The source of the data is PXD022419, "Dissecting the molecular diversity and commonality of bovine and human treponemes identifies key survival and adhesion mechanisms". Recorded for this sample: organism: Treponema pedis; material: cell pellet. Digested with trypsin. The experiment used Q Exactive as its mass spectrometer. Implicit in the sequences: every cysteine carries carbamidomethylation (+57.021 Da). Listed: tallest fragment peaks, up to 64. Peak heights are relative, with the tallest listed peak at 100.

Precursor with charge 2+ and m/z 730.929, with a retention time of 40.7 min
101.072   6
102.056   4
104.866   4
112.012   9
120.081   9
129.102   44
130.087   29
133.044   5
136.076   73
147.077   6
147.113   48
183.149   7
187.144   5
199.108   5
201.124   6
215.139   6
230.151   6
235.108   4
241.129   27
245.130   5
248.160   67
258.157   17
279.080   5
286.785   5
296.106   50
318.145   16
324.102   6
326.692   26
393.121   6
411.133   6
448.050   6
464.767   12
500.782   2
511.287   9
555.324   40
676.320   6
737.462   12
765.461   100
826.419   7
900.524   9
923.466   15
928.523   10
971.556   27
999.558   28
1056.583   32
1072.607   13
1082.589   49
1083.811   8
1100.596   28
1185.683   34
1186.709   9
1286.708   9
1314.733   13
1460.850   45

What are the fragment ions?
147.113 (y(1)+) | 248.160 (y(2)+) | 258.157 (b(2)+) | 555.324 (b(5)+) | 326.692 (b(6)++) | 765.461 (b(7)+) | 928.523 (b(8)+) | 464.767 (b(8)++) | 999.558 (b(9)+) | 1314.733 (b(12)+) | 129.102 (y(1)-H2O+) | 130.087 (y(1)-NH3+) | 230.151 (y(2)-H2O+) | 1185.683 (y(11)-H2O+) | 241.129 (b(2)-NH3+) | 1082.589 (b(10)-H2O+) | 737.462 (a(7)+) | 900.524 (a(8)+) | 1460.850 (prec+) | 187.144 (int(TI-CO)) | 199.108 (int(PT)) | 201.124 (int(TV)) | 215.139 (int(TI)) | 235.108 (int(YA)) | 136.076 (immonium Y)

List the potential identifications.
* TRPTVPIYATITK - 99%

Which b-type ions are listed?
b2, b5, b6, b7, b8, b9 and b12.